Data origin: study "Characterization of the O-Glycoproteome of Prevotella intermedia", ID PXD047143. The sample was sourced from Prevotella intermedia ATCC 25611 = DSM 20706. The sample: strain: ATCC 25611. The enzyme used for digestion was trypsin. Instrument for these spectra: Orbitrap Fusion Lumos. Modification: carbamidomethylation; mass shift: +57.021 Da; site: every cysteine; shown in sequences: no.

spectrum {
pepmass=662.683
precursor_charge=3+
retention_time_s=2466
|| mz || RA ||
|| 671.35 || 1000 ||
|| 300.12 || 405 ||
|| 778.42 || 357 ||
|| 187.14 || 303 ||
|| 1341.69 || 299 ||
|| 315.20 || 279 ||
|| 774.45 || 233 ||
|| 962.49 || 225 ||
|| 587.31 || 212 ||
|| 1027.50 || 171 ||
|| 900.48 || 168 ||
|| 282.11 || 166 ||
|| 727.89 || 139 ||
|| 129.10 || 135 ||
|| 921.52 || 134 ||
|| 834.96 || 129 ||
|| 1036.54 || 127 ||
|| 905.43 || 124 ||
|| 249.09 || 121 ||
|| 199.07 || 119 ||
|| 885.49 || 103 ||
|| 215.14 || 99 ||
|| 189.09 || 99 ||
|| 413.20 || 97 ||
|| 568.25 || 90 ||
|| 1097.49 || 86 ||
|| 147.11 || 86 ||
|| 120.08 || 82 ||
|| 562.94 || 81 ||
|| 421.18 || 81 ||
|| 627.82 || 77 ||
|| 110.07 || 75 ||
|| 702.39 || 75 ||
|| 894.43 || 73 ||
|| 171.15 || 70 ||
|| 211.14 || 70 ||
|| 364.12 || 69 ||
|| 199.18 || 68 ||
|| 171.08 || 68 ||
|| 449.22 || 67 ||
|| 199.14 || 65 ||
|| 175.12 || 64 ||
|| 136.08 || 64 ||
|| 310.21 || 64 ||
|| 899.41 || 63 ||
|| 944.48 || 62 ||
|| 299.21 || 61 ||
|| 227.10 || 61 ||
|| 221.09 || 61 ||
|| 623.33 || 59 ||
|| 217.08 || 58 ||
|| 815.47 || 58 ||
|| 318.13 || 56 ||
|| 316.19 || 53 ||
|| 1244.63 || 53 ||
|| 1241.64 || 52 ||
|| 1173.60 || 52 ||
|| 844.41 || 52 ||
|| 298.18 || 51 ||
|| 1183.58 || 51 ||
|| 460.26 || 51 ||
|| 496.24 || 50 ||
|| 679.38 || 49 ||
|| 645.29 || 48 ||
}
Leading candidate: N[+0.9840]TTITIPAHDFPSFKPAK
Match confidence: secure, 98%
Modifications: deamidation on N1; Elemental formula: C92H140N22O27; Monoisotopic mass: 1985.0258 Da; Cleavages seen: 11 of 17; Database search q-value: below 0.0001; Observed mass: 1985.027 Da; Order not shown by the fragments: N1-T2, P7-A8, P12-K15, P16-A17
Matched peaks: 110.07 (imm(H)), 120.08 (imm(F)), 129.10 (y1-H2O), 147.11 (y1), 187.14 (internal-TI-CO), 189.09 (a2), 199.07 (b2-H2O), 211.14 (internal-IP), 215.14 (internal-TI), 217.08 (b2), 298.18 (y3-NH3), 300.12 (b3-H2O), 315.20 (y3), 316.19 (internal-TTI), 318.13 (b3), 413.20 (b4-H2O), 421.18 (internal-PAHD), 460.26 (internal-PSFK), 568.25 (internal-PAHDF), 587.31 (y10 2+), 671.35 (y12 2+), 727.89 (y13 2+), 774.45 (y7), 778.42 (y14 2+), 834.96 (y15 2+), 885.49 (y16 2+), 921.52 (y8), 1036.54 (y9), 1173.60 (y10), 1341.69 (y12)